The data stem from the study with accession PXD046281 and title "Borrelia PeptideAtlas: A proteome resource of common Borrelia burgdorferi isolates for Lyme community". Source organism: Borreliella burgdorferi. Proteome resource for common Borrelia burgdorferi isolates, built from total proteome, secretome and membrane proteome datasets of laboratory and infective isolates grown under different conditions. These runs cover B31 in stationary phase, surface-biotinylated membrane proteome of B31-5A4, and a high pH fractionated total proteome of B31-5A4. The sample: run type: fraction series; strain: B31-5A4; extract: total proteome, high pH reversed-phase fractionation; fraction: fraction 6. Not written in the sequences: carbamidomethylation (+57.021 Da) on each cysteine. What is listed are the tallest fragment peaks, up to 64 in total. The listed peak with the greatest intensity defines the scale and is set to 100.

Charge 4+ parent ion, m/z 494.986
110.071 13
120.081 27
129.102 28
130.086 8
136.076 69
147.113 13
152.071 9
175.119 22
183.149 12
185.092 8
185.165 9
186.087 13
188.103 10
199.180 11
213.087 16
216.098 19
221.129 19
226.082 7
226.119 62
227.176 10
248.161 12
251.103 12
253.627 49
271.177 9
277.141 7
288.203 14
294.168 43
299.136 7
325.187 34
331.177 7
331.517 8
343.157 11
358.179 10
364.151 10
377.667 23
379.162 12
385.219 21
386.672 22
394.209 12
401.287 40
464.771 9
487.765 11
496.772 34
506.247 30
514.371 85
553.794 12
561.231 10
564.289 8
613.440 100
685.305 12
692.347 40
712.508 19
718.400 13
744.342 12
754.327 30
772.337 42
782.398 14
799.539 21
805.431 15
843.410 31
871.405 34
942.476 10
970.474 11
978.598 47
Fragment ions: no ion series assigned
Proposed sequence: no peptide assigned